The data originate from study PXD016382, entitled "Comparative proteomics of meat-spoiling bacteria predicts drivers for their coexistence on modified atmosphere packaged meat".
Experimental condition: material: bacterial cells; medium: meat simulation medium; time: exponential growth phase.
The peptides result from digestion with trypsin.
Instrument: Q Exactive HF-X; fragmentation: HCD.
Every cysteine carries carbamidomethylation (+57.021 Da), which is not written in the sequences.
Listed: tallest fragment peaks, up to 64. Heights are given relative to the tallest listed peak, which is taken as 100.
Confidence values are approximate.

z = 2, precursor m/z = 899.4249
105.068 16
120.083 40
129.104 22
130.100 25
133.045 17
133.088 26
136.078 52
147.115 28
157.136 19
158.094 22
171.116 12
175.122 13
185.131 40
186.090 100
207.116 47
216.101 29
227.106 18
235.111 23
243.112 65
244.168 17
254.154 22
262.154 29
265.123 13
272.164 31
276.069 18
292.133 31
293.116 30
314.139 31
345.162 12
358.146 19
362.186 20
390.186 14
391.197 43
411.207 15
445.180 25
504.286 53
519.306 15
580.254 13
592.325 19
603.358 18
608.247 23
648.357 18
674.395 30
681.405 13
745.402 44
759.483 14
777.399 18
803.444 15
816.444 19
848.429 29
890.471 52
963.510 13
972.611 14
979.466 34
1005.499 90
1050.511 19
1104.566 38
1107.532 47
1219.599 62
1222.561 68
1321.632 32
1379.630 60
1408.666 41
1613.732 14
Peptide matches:
- NAGFSVDGAMAEECIVK (99%)
Chemical formula: C75H120N20O27S2
Matched intensity: 35%
From protein: Alcohol dehydrogenase (adhP, A0A2R7ZZ46)
Location: 110-126
Measured neutral mass: 1796.835 Da
Residues whose order the peaks leave open: N1-A2, C14-V16
Fragment annotation:
mz,ion
120.083,imm F
129.104,y1-H2O
133.045,imm C(cam)
147.115,y1
158.094,a2
186.090,b2
243.112,b3
292.133,int GFS
362.186,a4
390.186,b4
519.306,y4
777.399,y6
848.429,y7
979.466,y8
1050.511,y9
1107.532,y10
1222.561,y11
1321.632,y12
1408.666,y13